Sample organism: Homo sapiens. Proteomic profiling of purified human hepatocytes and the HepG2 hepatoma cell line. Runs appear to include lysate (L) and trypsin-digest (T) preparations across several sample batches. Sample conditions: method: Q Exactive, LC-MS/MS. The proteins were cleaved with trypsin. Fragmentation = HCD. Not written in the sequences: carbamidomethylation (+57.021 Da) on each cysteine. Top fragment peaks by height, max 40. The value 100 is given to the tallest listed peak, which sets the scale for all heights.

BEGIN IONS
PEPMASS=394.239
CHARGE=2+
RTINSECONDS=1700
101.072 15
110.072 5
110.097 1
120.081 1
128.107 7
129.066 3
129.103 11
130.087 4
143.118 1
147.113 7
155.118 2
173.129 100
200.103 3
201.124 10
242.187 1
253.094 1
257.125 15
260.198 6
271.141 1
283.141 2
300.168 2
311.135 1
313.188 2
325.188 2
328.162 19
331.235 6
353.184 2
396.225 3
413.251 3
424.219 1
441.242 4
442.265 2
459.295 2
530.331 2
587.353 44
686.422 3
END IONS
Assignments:
173.129,a2
587.353,y6
328.162,int. GAQA
101.072,imm. Q
257.125,int. GAQ
129.103,y1-H2O
201.124,b2
147.113,y1
331.235,y3
260.198,y2
130.087,y1-NH3
129.066,int. GA
200.103,int. AQ
686.422,y7
313.188,int. QAL
442.265,y4-NH3
530.331,y5
459.295,y4
271.141,int. AQA
242.187,y2-H2O
Best hit: TVGAQALK 99%
From protein: L-serine dehydratase/L-threonine deaminase (SDS, P20132)
Protein positions: 227-234
Taxon: Homo sapiens